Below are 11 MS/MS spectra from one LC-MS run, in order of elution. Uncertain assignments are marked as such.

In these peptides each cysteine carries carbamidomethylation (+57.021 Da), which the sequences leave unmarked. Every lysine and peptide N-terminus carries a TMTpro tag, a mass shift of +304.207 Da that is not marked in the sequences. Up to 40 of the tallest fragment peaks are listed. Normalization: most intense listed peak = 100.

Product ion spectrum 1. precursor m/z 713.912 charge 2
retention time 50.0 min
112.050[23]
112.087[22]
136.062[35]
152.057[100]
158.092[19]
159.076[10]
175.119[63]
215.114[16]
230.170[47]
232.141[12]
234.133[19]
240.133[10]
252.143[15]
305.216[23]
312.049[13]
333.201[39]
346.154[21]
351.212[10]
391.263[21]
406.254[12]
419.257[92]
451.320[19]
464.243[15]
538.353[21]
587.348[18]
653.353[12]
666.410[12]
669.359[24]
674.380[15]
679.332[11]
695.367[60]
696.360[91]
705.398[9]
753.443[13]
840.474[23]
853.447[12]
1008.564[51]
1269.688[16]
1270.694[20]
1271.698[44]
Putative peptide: NPASSQSK - 99%
Elemental formula: C48[13C]14H105N13[15N]4O20
Backbone bonds with an ion: 6 of 7
Organism: Homo sapiens
Observed mass: 1425.809 Da
Matched peaks:
  305.216 whole tag
  391.263 a1
  419.257 b1
  451.320 y1
  538.353 y2
  587.348 b3
  666.410 y3
  674.380 b4
  705.398 parent-NH3^2+
  753.443 y4
  840.474 y5
  1008.564 y7

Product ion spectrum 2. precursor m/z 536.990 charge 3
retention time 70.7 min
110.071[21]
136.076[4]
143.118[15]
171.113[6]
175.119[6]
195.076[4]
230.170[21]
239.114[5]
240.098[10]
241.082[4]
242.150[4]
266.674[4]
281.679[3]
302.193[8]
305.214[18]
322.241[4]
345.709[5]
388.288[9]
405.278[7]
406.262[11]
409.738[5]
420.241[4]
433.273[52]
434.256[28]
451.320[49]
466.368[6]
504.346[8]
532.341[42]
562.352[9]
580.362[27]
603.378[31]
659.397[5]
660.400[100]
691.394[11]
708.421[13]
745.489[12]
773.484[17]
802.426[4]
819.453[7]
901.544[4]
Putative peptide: QVAGLQQEK - 99%
Elemental formula: C58[13C]14H123N15[15N]4O21
Backbone bonds with an ion: 8 of 8
Organism: Homo sapiens
Observed mass: 1607.948 Da
Matched peaks:
  143.118 internal VA-CO
  171.113 internal VA
  242.150 internal LQ
  281.679 y2-H2O^2+
  305.214 whole tag
  345.709 y3-H2O^2+
  405.278 a1
  409.738 y4-H2O^2+
  433.273 b1
  451.320 y1
  504.346 a2
  532.341 b2
  562.352 y2-H2O
  580.362 y2
  603.378 b3
  660.400 b4
  691.394 y3-NH3
  708.421 y3
  745.489 a5
  773.484 b5
  819.453 y4-NH3
  901.544 b6

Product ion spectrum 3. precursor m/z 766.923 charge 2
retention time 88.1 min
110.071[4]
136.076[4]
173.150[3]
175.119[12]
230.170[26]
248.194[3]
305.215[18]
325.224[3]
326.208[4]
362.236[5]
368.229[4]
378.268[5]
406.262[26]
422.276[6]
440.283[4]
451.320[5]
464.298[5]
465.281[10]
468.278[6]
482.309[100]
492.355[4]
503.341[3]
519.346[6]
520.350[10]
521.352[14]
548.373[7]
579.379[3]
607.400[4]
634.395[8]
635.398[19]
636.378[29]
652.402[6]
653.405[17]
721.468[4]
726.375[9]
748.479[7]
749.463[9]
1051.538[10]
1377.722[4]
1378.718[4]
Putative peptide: YSGNPLDPPLR - 90%
Elemental formula: C63[13C]7H110N16[15N]2O20
Backbone bonds with an ion: 4 of 10
Organism: Homo sapiens
Observed mass: 1531.831 Da
Matched peaks:
  136.076 immonium Y
  175.119 y1
  305.215 whole tag
  368.229 y3-NH3
  440.283 a1
  464.298 y4-H2O
  465.281 y4-NH3
  468.278 b1
  482.309 y4
  726.375 b4
  1051.538 b7

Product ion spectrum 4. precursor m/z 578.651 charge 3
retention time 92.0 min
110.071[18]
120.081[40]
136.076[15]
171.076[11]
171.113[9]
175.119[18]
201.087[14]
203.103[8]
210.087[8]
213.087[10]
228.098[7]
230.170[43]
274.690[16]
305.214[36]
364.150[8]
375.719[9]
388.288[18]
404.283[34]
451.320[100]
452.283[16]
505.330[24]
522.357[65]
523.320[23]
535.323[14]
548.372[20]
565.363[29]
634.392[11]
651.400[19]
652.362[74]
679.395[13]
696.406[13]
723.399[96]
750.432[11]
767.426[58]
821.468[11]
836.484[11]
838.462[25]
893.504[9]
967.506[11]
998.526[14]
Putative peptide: VTFDAEAMNK - 99%
Elemental formula: C64[13C]14H126N14[15N]4O23S
Backbone bonds with an ion: 8 of 9
Organism: Homo sapiens
Observed mass: 1732.931 Da
Matched peaks:
  120.081 immonium F
  305.214 whole tag
  364.150 internal TFD
  404.283 b1
  451.320 y1
  505.330 b2
  565.363 y2
  634.392 b3-H2O
  696.406 y3
  767.426 b4
  838.462 b5
  967.506 b6

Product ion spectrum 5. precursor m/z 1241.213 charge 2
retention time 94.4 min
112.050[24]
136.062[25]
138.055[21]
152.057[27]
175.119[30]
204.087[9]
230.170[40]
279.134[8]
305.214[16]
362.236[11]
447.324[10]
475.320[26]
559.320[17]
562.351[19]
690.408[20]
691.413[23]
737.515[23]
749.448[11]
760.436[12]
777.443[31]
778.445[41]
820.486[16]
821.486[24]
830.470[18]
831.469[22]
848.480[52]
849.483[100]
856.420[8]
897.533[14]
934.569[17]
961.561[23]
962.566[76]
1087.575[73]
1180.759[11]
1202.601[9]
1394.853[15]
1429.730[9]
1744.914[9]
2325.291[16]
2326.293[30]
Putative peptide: KTTLQVDTLNAELAAER - 99%
Elemental formula: C95[13C]14H187N25[15N]4O35
Backbone bonds with an ion: 8 of 16
Organism: Homo sapiens
Observed mass: 2480.411 Da
Matched peaks:
  175.119 y1
  305.214 whole tag
  559.320 y5
  737.515 b1
  856.420 y8-NH3
  897.533 b11^2+
  1087.575 y10
  1180.759 b5
  1202.601 y11
  1394.853 b7
  1429.730 y13
  1744.914 y16

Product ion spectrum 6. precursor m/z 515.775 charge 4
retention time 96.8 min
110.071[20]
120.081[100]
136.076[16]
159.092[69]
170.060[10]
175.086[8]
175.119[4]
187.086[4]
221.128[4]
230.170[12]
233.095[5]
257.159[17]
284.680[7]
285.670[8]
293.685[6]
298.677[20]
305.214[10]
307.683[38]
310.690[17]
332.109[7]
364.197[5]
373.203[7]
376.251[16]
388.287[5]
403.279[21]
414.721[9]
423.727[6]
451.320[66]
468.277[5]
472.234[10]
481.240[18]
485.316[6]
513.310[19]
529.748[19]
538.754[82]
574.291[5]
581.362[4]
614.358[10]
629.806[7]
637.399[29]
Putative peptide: AHTMTDDVTFWK - 99%
Elemental formula: C81[13C]14H144N18[15N]4O26S
Backbone bonds with an ion: 9 of 11
Organism: Homo sapiens
Observed mass: 2059.071 Da
Matched peaks:
  110.071 immonium H
  120.081 immonium F
  159.092 immonium W
  233.095 internal TM
  257.159 b2^2+
  298.677 b3-H2O^2+
  305.214 whole tag
  307.683 b3^2+
  310.690 y2-NH3^2+
  332.109 internal TDD
  364.197 b4-H2O^2+
  373.203 b4^2+
  376.251 b1
  414.721 b5-H2O^2+
  423.727 b5^2+
  451.320 y1
  472.234 b6-H2O^2+
  481.240 b6^2+
  485.316 a2
  513.310 b2
  529.748 b7-H2O^2+
  538.754 b7^2+
  614.358 b3
  629.806 b9-H2O^2+
  637.399 y2

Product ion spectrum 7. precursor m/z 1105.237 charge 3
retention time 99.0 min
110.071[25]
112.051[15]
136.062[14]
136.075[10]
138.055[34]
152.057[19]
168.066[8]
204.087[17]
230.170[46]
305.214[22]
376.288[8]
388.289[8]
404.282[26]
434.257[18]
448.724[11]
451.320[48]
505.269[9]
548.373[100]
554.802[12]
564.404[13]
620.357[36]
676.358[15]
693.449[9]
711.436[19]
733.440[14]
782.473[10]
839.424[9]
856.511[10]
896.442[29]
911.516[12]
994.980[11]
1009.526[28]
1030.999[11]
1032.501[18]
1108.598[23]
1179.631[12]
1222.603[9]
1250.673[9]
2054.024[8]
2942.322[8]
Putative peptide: EGGQYGLVAACAAGGQGHAMIVEAYPK - 99%
Elemental formula: C133[13C]14H231N35[15N]4O43S2
Backbone bonds with an ion: 14 of 26
Organism: Homo sapiens
Observed mass: 3312.689 Da
Matched peaks:
  110.071 immonium H
  136.075 immonium Y
  305.214 whole tag
  434.257 b1
  451.320 y1
  548.373 y2
  676.358 b4
  711.436 y3
  782.473 y4
  839.424 b5
  896.442 b6
  911.516 y5
  994.980 b18^2+
  1009.526 b7
  1108.598 b8
  1179.631 b9
  1250.673 b10

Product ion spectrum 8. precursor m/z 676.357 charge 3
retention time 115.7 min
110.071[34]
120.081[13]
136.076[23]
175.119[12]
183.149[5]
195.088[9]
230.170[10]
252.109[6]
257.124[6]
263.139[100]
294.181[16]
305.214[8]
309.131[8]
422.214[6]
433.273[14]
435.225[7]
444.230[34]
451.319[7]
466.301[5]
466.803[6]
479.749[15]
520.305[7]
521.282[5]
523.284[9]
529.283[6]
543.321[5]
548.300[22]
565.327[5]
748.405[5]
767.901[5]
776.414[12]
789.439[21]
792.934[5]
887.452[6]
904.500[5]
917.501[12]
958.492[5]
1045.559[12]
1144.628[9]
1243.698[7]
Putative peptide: SQPNMLFVEIPEYR - 55%
Observed mass: 2026.049 Da
Matched peaks:
  120.081 immonium F
  136.076 immonium Y
  175.119 y1
  305.214 whole tag
  444.230 y7-H2O^2+
  520.305 b2
  887.452 y7-H2O
  958.492 b6-NH3

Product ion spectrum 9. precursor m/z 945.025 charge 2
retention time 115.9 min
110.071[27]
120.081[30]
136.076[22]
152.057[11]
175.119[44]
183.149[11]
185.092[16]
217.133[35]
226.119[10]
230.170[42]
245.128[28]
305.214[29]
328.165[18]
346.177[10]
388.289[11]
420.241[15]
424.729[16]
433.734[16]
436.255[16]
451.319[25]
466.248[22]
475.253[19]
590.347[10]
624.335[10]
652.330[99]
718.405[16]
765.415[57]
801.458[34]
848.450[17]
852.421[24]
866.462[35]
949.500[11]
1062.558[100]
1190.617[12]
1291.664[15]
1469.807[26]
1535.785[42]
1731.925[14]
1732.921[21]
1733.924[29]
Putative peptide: DGLQLAADIASLQNR - 90%
Elemental formula: C74[13C]7H138N22[15N]2O27
Backbone bonds with an ion: 5 of 14
Organism: Homo sapiens
Observed mass: 1888.035 Da
Matched peaks:
  175.119 y1
  305.214 whole tag
  420.241 b1
  590.347 b3
  718.405 b4
  801.458 y7
  1469.807 y14
Likely co-fragmented peptide: MSEITTSSSAPFTQPLSSNEIFR, charge 3, m/z 945.48; its peaks: b3 652.330, b4 765.415, y7 852.421, b5 866.462, y9 1062.558, y10 1190.617, y11 1291.664, y13 1535.785

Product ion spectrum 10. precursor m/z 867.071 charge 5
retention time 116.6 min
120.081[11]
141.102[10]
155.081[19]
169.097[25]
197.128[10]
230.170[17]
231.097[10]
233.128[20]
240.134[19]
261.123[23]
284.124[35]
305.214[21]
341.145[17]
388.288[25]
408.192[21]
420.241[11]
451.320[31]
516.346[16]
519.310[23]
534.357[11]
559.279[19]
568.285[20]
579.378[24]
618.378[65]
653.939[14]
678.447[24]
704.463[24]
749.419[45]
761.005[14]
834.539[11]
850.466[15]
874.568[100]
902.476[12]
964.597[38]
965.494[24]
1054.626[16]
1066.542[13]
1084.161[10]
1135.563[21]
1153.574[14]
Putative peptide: DVVMTDTSLTEEQAGPGEPAAPYFITKPVVQK - 99%
Elemental formula: C176[13C]21H315N39[15N]6O60S
Backbone bonds with an ion: 18 of 31
Organism: Homo sapiens
Observed mass: 4330.319 Da
Matched peaks:
  120.081 immonium F
  141.102 internal PA-CO
  155.081 internal GP
  169.097 internal PA
  197.128 internal PV
  231.097 internal TE
  233.128 internal PY-CO
  240.134 internal PAA
  261.123 internal PY
  284.124 internal PGE
  305.214 whole tag
  341.145 internal GPGE
  408.192 internal PYF
  420.241 b1
  451.320 y1
  516.346 internal TK-H2O
  519.310 b2
  534.357 internal TK
  579.378 y2
  618.378 b3
  653.939 y6^2+
  678.447 y3
  704.463 y7^2+
  749.419 b4
  761.005 y8^2+
  834.539 y9^2+
  850.466 b5
  874.568 y5
  964.597 y11^2+
  965.494 b6
  1054.626 internal PYFITK
  1066.542 b7
  1084.161 y14^2+
  1135.563 b8-H2O
  1153.574 b8

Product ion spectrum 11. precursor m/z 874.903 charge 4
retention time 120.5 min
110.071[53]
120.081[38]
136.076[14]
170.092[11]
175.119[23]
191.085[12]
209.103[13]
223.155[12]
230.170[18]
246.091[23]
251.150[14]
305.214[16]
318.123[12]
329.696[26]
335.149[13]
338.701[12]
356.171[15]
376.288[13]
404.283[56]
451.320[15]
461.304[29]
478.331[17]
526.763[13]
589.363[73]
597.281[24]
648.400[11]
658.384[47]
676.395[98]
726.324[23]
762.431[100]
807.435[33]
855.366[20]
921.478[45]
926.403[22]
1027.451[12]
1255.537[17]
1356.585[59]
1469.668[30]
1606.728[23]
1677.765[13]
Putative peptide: VGQSMNMGSDFDVFAHITNNTAEEYVCR - 99%
Elemental formula: C142[13C]7H227N39[15N]2O50S3
Backbone bonds with an ion: 18 of 27
Organism: Homo sapiens
Observed mass: 3495.583 Da
Matched peaks:
  110.071 immonium H
  120.081 immonium F
  136.076 immonium Y
  175.119 y1
  209.103 internal AH
  223.155 internal HI-CO
  246.091 internal MN
  251.150 internal HI
  305.214 whole tag
  318.123 y2-NH3
  335.149 y2
  356.171 internal FAH
  376.288 a1
  404.283 b1
  461.304 b2
  589.363 b3
  597.281 y4
  648.400 a4
  658.384 b4-H2O
  676.395 b4
  726.324 y5
  807.435 b5
  855.366 y6
  921.478 b6
  926.403 y7
  1027.451 y8
  1255.537 y10
  1356.585 y11
  1469.668 y12
  1606.728 y13
  1677.765 y14

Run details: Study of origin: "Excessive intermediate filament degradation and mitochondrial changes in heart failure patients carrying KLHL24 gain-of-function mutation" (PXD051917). Sample from Homo sapiens. Protein cleavage by trypsin. The instrument was Orbitrap Exploris 480, and the fragmentation method was HCD.